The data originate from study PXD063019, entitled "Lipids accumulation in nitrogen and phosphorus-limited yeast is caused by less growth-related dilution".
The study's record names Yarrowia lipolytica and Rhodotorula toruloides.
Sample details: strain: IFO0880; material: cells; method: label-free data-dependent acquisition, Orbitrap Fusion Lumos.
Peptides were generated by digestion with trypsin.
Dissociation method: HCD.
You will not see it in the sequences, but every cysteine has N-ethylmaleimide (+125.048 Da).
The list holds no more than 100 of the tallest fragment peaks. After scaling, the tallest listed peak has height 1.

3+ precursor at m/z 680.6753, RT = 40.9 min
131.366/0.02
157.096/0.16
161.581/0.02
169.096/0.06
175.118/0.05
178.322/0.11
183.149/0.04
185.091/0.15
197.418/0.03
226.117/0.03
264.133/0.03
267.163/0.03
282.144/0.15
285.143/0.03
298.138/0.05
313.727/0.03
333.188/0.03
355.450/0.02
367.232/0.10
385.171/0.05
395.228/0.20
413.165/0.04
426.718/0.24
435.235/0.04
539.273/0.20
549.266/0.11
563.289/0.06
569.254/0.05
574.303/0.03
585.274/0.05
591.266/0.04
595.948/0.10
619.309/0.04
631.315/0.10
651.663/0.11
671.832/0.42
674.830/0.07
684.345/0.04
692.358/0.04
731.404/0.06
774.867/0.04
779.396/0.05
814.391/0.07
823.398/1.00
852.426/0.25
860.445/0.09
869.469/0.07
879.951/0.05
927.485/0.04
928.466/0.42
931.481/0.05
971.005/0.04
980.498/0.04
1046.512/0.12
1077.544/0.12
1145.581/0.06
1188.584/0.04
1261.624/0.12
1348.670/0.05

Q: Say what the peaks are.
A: 157.096 = a2; 169.096 = internal PA; 175.118 = y1; 185.091 = b2; 226.117 = internal PGA; 264.133 = b3-H2O; 282.144 = b3; 298.138 = internal PAE; 333.188 = y3; 367.232 = a4; 385.171 = internal PAES; 395.228 = b4; 426.718 = y8^2; 539.273 = y11^2; 569.254 = internal PAESPS; 585.274 = y5; 619.309 = y19^3; 631.315 = y13^2; 651.663 = y20^3; 674.830 = y14^2; 684.345 = y6; 692.358 = b7; 774.867 = y16^2; 779.396 = b8; 814.391 = y17-H2O^2; 823.398 = y17^2; 852.426 = y8; 879.951 = y18^2; 928.466 = y19^2; 980.498 = y10; 1077.544 = y11; 1188.584 = b13; 1261.624 = y13; 1348.670 = y14

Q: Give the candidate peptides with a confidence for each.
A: SPPLPAESPSPGAPAVHDSAR, 99%